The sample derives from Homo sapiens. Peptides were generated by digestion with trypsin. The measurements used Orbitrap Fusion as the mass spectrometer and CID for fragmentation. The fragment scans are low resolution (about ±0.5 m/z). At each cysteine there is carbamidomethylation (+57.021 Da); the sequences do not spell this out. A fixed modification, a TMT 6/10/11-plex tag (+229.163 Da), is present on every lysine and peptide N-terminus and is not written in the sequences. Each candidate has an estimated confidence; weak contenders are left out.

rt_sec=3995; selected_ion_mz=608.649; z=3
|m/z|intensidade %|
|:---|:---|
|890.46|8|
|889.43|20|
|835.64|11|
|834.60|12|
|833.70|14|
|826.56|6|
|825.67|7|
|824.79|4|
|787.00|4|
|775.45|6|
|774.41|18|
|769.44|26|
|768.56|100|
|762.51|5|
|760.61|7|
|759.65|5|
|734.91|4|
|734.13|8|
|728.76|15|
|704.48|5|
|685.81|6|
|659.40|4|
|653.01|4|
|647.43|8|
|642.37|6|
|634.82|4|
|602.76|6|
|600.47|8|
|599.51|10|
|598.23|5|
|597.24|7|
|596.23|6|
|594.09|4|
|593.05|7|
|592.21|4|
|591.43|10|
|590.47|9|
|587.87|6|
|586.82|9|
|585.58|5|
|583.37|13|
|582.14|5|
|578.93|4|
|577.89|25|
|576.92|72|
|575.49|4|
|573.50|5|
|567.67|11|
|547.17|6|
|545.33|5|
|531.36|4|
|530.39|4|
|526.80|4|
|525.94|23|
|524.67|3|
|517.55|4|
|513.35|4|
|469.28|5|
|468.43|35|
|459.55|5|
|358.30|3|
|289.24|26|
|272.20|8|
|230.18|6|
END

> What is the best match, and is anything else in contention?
{"QMGIDDSSKDNR": "fairly high, 95%"}

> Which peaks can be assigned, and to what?
y2: 289.24
b1: 358.30
y6 2+: 468.43
y7 2+: 525.94
y8 2+: 583.37
b4-NH3: 642.37
b4: 659.40
y11 2+: 734.13
b10 2+: 768.56
b5: 774.41
b5 isotope: 775.45
b6: 889.43
b6 isotope: 890.46